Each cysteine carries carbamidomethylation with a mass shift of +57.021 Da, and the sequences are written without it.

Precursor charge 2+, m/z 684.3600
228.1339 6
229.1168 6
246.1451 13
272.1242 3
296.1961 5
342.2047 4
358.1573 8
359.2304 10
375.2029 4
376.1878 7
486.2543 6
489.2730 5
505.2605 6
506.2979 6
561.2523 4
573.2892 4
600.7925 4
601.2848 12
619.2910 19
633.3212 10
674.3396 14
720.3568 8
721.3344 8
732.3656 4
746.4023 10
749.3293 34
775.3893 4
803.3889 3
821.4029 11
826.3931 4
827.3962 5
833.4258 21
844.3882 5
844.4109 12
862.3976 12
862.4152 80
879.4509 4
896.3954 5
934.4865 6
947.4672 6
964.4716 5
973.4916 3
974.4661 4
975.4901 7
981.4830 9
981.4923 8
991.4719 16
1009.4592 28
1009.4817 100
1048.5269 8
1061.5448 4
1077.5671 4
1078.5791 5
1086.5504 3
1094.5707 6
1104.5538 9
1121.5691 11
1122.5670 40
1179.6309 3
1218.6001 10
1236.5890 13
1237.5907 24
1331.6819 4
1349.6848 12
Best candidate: STTSKDELFLNL (confidence 99%)
Formula: C60H98N14O22
Calculated monoisotopic mass: 1366.6980 Da
Intensity explained: 55%
Neutral mass: 1366.705 Da
Residues whose order the peaks leave open: S1-T2, S4-K5, D6-E7, N11-L12
Fragment assignments: 1009.4817 -> b9, 862.4152 -> b8, 1122.5670 -> b10, 749.3293 -> b7, 991.4719 -> b9-H2O, 246.1451 -> y2, 844.4109 -> b8-H2O, 359.2304 -> y3, 1218.6001 -> b11-H2O, 1104.5538 -> b10-H2O, 721.3344 -> a7, 981.4923 -> a9, 229.1168 -> y2-NH3, 228.1339 -> y2-H2O, 1094.5707 -> a10, 505.2605 -> b5, 506.2979 -> y4, 486.2543 -> internal KDEL, 1078.5791 -> y9, 489.2730 -> y4-NH3, 342.2047 -> y3-NH3, 1061.5448 -> y9-NH3, 375.2029 -> internal FLN, 1179.6309 -> y10, 272.1242 -> b3-H2O

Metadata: Organism: Arabidopsis thaliana. The protein sample was treated with chymotrypsin for digestion.